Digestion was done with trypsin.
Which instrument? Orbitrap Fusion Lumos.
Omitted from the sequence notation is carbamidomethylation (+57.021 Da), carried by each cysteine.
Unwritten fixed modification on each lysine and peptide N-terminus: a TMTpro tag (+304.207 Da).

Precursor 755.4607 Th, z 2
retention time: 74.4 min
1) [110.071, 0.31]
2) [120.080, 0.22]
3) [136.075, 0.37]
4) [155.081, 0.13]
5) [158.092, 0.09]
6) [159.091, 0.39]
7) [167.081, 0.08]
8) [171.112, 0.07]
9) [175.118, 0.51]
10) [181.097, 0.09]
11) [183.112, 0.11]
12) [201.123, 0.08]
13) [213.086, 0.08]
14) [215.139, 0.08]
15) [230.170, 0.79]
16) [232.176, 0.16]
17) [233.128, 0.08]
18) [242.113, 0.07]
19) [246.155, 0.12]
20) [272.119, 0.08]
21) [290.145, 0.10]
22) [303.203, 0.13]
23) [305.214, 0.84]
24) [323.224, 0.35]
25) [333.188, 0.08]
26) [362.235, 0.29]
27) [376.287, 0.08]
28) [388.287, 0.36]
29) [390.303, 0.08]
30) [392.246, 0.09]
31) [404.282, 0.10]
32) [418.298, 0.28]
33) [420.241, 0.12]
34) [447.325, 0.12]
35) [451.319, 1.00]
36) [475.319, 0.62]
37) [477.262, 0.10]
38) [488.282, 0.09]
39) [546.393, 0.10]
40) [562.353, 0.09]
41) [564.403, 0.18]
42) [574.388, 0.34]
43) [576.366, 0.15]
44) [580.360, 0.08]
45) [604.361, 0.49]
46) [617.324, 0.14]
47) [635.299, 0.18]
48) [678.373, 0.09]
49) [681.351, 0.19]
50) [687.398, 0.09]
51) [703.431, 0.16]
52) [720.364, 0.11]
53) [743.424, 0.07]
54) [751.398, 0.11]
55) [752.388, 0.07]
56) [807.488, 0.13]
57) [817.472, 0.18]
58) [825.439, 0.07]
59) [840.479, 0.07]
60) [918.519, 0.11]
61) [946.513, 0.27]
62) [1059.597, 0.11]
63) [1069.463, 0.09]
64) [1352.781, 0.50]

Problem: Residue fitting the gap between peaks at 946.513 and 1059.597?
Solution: The step is 113.084; leucine or isoleucine (L/I) has residue mass 113.084 and matches it.

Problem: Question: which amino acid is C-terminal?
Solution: K (lysine).

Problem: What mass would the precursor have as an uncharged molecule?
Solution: Neutral mass = 2 × (m/z − 1.00728) = 1508.907 Da.

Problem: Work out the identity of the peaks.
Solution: 451.32 is y1 +K; 564.40 is y2 +L; 807.49 is y4 +NE; 362.24 is b1 +G; 475.32 is b2 +L; 574.39 is b3 +V; 703.43 is b4 +E; 817.47 is b5 +N; 946.51 is b6 +E; 1059.60 is b7 +L; 918.52 is y5-H2O; 447.33 is a2; 546.39 is a3; 305.21 is whole tag

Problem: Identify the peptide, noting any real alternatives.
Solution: GLVENELK
Confidence: 0.99
Other contenders: none in contention

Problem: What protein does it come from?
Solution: LIM and cysteine-rich domains protein 1 (Lmcd1, Q8VEE1), residues 173 to 180.

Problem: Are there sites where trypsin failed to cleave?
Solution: None.

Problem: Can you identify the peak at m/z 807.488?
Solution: m/z 807.488 is identified as y4, representing the last 4 residues (NELK), charge 1+.